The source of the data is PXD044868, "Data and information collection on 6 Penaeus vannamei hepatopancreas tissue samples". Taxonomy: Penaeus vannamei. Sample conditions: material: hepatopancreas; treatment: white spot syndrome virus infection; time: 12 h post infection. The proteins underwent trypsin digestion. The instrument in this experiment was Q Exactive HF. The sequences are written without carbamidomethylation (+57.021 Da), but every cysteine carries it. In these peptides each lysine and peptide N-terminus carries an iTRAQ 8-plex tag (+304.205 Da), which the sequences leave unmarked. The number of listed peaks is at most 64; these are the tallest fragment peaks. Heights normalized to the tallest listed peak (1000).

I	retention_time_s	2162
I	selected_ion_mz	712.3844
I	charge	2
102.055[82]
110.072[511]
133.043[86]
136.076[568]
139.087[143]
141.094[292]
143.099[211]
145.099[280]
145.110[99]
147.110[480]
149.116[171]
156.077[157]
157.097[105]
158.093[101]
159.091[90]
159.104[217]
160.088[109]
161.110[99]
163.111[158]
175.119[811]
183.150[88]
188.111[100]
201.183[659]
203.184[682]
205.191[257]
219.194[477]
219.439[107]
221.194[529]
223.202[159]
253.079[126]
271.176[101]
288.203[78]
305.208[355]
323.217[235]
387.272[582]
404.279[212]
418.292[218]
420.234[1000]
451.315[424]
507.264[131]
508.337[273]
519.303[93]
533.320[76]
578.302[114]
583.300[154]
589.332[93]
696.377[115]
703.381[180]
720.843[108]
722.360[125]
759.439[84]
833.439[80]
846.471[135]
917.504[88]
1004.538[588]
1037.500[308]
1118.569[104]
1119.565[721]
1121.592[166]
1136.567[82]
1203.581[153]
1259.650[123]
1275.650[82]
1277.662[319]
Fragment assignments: 158.093: y1-NH3 | 175.119: y1 | 271.176: y2-NH3 | 288.203: y2 | 387.272: y3 | 420.234: b1 | 507.264: b2 | 578.302: b3 | 589.332: y5 | 703.381: prec-H2O^2 | 722.360: b5 | 759.439: y7 | 846.471: y8 | 917.504: y9 | 1004.538: y10 | 1037.500: b8 | 1118.569: b9-H2O | 1136.567: b9
Possible identities:
#1 DSASGISDVLR (0.99)
Modified residues: only the fixed ones; Chemical formula: C52[13C]7H102N17[15N]O22; Theoretical neutral mass: 1422.7621 Da; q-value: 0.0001; Measured neutral mass: 1422.754 Da; Stretches of unproven order: S7-D8